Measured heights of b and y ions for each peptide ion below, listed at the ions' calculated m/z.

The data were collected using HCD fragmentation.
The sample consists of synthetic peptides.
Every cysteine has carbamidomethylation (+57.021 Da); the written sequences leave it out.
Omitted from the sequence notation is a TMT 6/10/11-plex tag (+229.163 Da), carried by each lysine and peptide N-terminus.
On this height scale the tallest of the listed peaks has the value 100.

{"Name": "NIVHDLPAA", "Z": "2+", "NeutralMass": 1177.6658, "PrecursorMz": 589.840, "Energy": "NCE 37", "moz": [161.092, 258.145, 344.213, 347.216, 371.229, 404.729, 457.297, 461.271, 509.798, 556.366, 693.424, 808.451, 921.536], "abundance": [3, 37, 7, 20, 2, 100, 19, 10, 3, 31, 3, 24, 4], "ann": ["y2", "y3", "b1", "b4(2+)", "y4", "b5(2+)", "b2", "b6(2+)", "b7(2+)", "b3", "b4", "b5", "b6"]}

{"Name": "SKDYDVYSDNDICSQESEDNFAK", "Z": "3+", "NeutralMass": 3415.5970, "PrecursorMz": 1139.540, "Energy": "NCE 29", "moz": [317.202, 376.276, 395.247, 447.313, 476.779, 534.292, 583.827, 594.381, 665.358, 674.460, 708.424, 708.874, 766.388, 772.348, 789.487, 823.451, 880.923, 937.465, 952.494, 1017.480, 1039.526, 1060.996, 1067.577, 1125.025, 1166.646, 1168.568, 1189.547, 1296.627, 1329.709, 1383.659, 1416.741, 1531.768, 1543.690, 1656.774, 1760.838, 1873.922], "abundance": [3, 62, 43, 50, 6, 76, 21, 27, 22, 5, 49, 9, 45, 2, 24, 42, 100, 25, 21, 8, 64, 7, 35, 6, 17, 35, 8, 13, 14, 28, 5, 10, 27, 5, 9, 4], "ann": ["b1", "y1", "b3(2+)", "y2", "b4(2+)", "b5(2+)", "b6(2+)", "y3", "b7(2+)", "b2", "y4", "b8(2+)", "b9(2+)", "y11(2+)", "b3", "y5", "b11(2+)", "b12(2+)", "y6", "b13(2+)", "y7", "b14(2+)", "b5", "b15(2+)", "b6", "y8", "b16(2+)", "y9", "b7", "y10", "b8", "b9", "y11", "y12", "b11", "b12"]}

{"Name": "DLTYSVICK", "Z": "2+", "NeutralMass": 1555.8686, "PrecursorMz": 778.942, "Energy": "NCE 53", "moz": [345.197, 376.276, 458.281, 536.306, 559.329, 722.392, 809.424], "abundance": [100, 6, 21, 4, 15, 4, 2], "ann": ["b1", "y1", "b2", "y2", "b3", "b4", "b5"]}

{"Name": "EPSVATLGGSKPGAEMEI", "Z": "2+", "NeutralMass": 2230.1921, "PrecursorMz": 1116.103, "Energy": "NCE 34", "moz": [359.213, 456.266, 543.298, 642.366, 713.403, 743.438, 746.339, 791.964, 814.451, 820.475, 855.993, 920.514, 927.535, 937.001, 984.556, 986.035, 1041.578, 1050.556, 1103.597, 1128.610, 1190.629, 1247.650, 1304.672, 1417.756, 1485.868, 1518.803, 1589.841, 1688.909, 1872.994], "abundance": [100, 6, 14, 23, 26, 51, 29, 3, 20, 9, 14, 31, 17, 6, 9, 14, 9, 34, 14, 11, 6, 9, 40, 14, 14, 14, 17, 3, 23], "ann": ["b1", "b2", "b3", "b4", "b5", "b11(2+)", "y7", "b12(2+)", "b6", "b13(2+)", "b14(2+)", "b15(2+)", "b7", "y17(2+)", "b8", "b16(2+)", "b9", "b17(2+)", "y8", "b10", "y9", "y10", "y11", "y12", "b11", "y13", "y14", "y15", "y17"]}

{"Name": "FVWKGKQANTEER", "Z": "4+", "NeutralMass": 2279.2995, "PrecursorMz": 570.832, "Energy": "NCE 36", "moz": [175.119, 304.162, 377.239, 476.307, 478.646, 510.326, 521.332, 534.252, 540.314, 545.011, 583.026, 602.341, 616.708, 635.363, 648.295, 659.722, 662.386, 702.737, 719.332, 809.967, 847.390, 903.007], "abundance": [72, 100, 20, 16, 12, 8, 13, 6, 5, 13, 34, 14, 17, 18, 5, 94, 4, 49, 6, 5, 5, 7], "ann": ["y1", "y2", "b1", "b2", "b6(3+)", "b4(2+)", "b7(3+)", "y4", "y10(3+)", "b8(3+)", "b9(3+)", "y11(3+)", "b10(3+)", "y12(3+)", "y5", "b11(3+)", "b3", "b12(3+)", "y6", "y10(2+)", "y7", "y11(2+)"]}

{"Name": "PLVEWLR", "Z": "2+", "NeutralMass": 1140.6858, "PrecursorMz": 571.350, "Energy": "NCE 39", "moz": [175.119, 288.203, 440.307, 474.282, 539.375, 603.325, 668.418, 702.393, 815.477, 854.497, 967.581], "abundance": [89, 6, 28, 41, 32, 11, 100, 11, 10, 44, 17], "ann": ["y1", "y2", "b2", "y3", "b3", "y4", "b4", "y5", "y6", "b5", "b6"]}